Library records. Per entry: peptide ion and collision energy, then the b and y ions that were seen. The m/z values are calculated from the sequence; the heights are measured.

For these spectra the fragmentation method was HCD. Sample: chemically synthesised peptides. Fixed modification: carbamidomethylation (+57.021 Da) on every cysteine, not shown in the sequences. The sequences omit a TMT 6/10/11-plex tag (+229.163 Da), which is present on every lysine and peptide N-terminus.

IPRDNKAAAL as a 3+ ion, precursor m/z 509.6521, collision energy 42
132.10 <28%> y1
203.14 <20%> y2
298.71 <10%> b3^2+
343.25 <100%> b1
356.22 <25%> b4^2+
413.24 <7%> b5^2+
544.32 <3%> y8^2+
592.85 <42%> y9^2+
662.91 <5%> b8^2+
702.47 <5%> y5
711.44 <7%> b4
816.51 <8%> y6
825.48 <12%> b5
931.54 <5%> y7

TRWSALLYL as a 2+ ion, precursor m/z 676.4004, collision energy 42
132.10 <11%> y1
295.17 <40%> y2
331.22 <5%> b1
380.72 <21%> b4^2+
416.24 <70%> b5^2+
472.78 <100%> b6^2+
487.32 <13%> b2
529.32 <40%> b7^2+
610.85 <4%> b8^2+
673.40 <2%> b3
760.43 <11%> b4
831.47 <47%> b5
944.55 <72%> b6
1021.58 <3%> y8
1057.64 <20%> b7

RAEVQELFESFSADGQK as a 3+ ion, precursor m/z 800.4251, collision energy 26
281.18 <1%> y3^2+
293.68 <4%> b3^2+
338.70 <3%> y4^2+
343.21 <1%> b4^2+
374.21 <3%> y5^2+
376.28 <44%> y1
386.27 <2%> b1
407.24 <5%> b5^2+
417.73 <10%> y6^2+
471.76 <33%> b6^2+
491.26 <8%> y7^2+
504.33 <15%> y2
528.31 <51%> b7^2+
534.78 <6%> y8^2+
561.36 <88%> y3
586.35 <2%> b3
599.30 <3%> y9^2+
601.84 <49%> b8^2+
666.36 <100%> b9^2+
672.84 <4%> y10^2+
676.38 <79%> y4
685.42 <3%> b4
709.88 <90%> b10^2+
747.42 <63%> y5
783.41 <58%> b11^2+
826.93 <83%> b12^2+
834.45 <94%> y6
862.45 <36%> b13^2+
919.96 <79%> b14^2+
942.52 <9%> b6
948.47 <13%> b15^2+
981.52 <28%> y7
1012.50 <19%> b16^2+
1055.60 <12%> b7
1068.55 <32%> y8
1197.59 <17%> y9
1202.67 <7%> b8
1331.72 <9%> b9
1344.66 <9%> y10
1418.75 <6%> b10
1457.75 <2%> y11
1565.82 <4%> b11
1652.85 <1%> b12

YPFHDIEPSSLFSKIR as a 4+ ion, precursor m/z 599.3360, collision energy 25
175.12 <3%> y1
387.71 <31%> b4^2+
393.23 <4%> b1
421.93 <5%> y9^3+
445.22 <79%> b5^2+
501.77 <27%> b6^2+
540.34 <2%> y7^2+
566.29 <63%> b7^2+
583.86 <5%> y8^2+
586.66 <15%> y13^3+
614.81 <1%> b8^2+
632.38 <100%> y9^2+
637.35 <34%> b3
668.04 <2%> y15^3+
696.91 <48%> y10^2+
703.05 <1%> b14^3+
740.74 <1%> b15^3+
753.45 <44%> y11^2+
774.41 <2%> b4
810.96 <61%> y12^2+
879.49 <3%> y13^2+
889.44 <1%> b5
1131.57 <2%> b7

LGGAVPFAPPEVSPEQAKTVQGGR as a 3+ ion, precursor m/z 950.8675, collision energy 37
175.12 <5%> y1
232.14 <1%> y2
289.16 <6%> y3
343.25 <13%> b1
400.28 <6%> b2
417.22 <5%> y4
457.30 <9%> b3
487.80 <2%> y7^2+
516.29 <3%> y5
523.32 <2%> y8^2+
528.33 <63%> b4
587.35 <6%> y9^2+
617.34 <5%> y6
627.40 <100%> b5
700.40 <16%> y11^2+
724.46 <2%> b6
743.91 <9%> y12^2+
793.45 <7%> y13^2+
857.97 <2%> y14^2+
871.52 <21%> b7
906.49 <10%> y15^2+
942.56 <30%> b8
955.02 <41%> y16^2+
974.59 <2%> y7
990.54 <5%> y17^2+
1045.63 <2%> y8
1112.60 <9%> y19^2+
1173.69 <2%> y9
1302.73 <1%> y10
1399.79 <9%> y11
1486.82 <6%> y12
1585.89 <2%> y13
1811.98 <1%> y15

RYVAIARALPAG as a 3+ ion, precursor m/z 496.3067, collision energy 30
193.64 <15%> b1^2+
244.13 <100%> y3
275.17 <13%> b2^2+
324.71 <13%> b3^2+
357.21 <7%> y4
360.22 <20%> b4^2+
416.77 <11%> b5^2+
452.28 <9%> b6^2+
530.33 <15%> b7^2+
565.85 <17%> b8^2+
622.40 <48%> b9^2+
655.39 <24%> y7
706.44 <13%> b11^2+
768.47 <22%> y8
839.51 <17%> y9

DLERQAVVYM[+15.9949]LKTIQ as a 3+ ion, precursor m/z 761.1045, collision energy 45
147.08 <46%> y1
260.16 <5%> y2
345.20 <100%> b1
372.22 <52%> b4^2+
436.25 <29%> b5^2+
458.28 <58%> b2
471.76 <45%> b6^2+
521.30 <62%> b7^2+
570.83 <52%> b8^2+
571.33 <30%> y7^2+
587.32 <59%> b3
652.36 <40%> b9^2+
718.47 <20%> y4
743.42 <20%> b4
831.55 <10%> y5
942.52 <16%> b6
1041.59 <20%> b7
1140.66 <7%> b8
1141.65 <5%> y7
1303.72 <7%> b9

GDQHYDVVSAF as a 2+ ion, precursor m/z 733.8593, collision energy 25
166.09 <3%> y1
237.12 <3%> y2
324.16 <3%> y3
402.22 <6%> b2
415.70 <6%> b5^2+
423.22 <3%> y4
473.22 <48%> b6^2+
522.75 <100%> b7^2+
530.28 <2%> b3
572.29 <69%> b8^2+
615.80 <34%> b9^2+
637.32 <2%> y6
651.32 <13%> b10^2+
667.34 <5%> b4
830.40 <3%> b5
945.43 <3%> b6
1044.49 <4%> b7
1143.56 <3%> b8

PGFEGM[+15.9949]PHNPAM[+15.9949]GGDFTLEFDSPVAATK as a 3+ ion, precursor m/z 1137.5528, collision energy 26
376.28 <33%> y1
477.32 <33%> y2
548.36 <33%> y3
549.77 <11%> b8^2+
606.79 <83%> b9^2+
619.40 <39%> y4
655.31 <11%> b10^2+
660.36 <17%> b4
690.83 <39%> b11^2+
718.47 <6%> y5
764.35 <39%> b12^2+
792.86 <6%> b13^2+
815.52 <94%> y6
821.37 <11%> b14^2+
864.41 <28%> b6
878.88 <61%> b15^2+
902.55 <100%> y7
952.42 <33%> b16^2+
1002.94 <22%> b17^2+
1017.58 <56%> y8
1059.48 <28%> b18^2+
1098.52 <28%> b8
1100.05 <56%> y19^2+
1124.01 <56%> b19^2+
1157.07 <11%> y20^2+
1164.65 <56%> y9
1197.54 <22%> b20^2+
1212.57 <56%> b9
1255.05 <50%> b21^2+
1274.12 <11%> y22^2+
1293.69 <33%> y10
1298.57 <28%> b22^2+
1406.77 <17%> y11
1507.82 <11%> y12
1654.89 <6%> y13